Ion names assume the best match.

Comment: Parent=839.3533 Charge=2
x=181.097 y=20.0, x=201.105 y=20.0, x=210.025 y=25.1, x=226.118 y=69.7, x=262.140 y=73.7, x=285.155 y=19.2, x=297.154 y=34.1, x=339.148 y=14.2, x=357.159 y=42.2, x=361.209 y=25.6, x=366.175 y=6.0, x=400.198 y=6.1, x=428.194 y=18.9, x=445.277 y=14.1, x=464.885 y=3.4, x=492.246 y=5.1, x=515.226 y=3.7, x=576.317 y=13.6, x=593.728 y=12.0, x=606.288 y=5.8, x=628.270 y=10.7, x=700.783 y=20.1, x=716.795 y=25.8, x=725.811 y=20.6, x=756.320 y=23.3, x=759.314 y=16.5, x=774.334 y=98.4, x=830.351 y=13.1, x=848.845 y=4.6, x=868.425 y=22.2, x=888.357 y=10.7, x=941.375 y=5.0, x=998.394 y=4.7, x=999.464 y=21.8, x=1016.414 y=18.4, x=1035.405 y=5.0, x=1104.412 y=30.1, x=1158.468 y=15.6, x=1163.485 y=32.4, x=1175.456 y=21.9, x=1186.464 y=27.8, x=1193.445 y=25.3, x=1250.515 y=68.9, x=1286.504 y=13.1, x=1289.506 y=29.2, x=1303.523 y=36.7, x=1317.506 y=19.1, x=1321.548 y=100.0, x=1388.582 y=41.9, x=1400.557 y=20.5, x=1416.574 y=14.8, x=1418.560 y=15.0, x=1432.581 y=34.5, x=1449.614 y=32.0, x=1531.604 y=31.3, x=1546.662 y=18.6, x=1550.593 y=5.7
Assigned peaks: 262.14 y2; 361.21 y3; 492.25 y4; 606.29 y6; 888.36 y8; 1016.41 y9; 1163.49 y10; 1250.52 y11; 1321.55 y12; 1449.61 y13; 1546.66 y14; 357.16 b3; 428.19 b4; 515.23 b5; 941.38 b8; 1186.46 b11; 1317.51 b12; 1416.57 b13; 1531.60 b14; 998.39 y9-H2O; 1303.52 y12-H2O; 1432.58 y13-NH3; 716.80 y13-NH3++; 339.15 b3-H2O; 201.11 a2; 400.20 a4; 1158.47 a11; 1289.51 a12; 1388.58 a13; 830.35 p-H2O++; 226.12 PQ internal; 297.15 PQA internal
Suggested sequence: MPQASFQEMGGMVDK, carrying a sodium ion in place of a proton (+21.982 Da) at an undetermined site
Probability: 0.90
From protein: Albumin 1 (alb1, P21848); Residues: 241-255; Observed mass: 1676.692 Da

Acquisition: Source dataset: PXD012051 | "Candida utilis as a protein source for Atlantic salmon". organism=Salmo salar. Plasma diluted to 40 µg protein, in-solution trypsin digestion, ZipTip C18 cleanup; nanoLC on 50 cm Acclaim PepMap C18 coupled to Q Exactive, DDA top-10 HCD, label-free MS1 quantification with MaxQuant. Sample conditions: material: blood plasma. Proteolytic enzyme: trypsin. Data acquired on Q Exactive.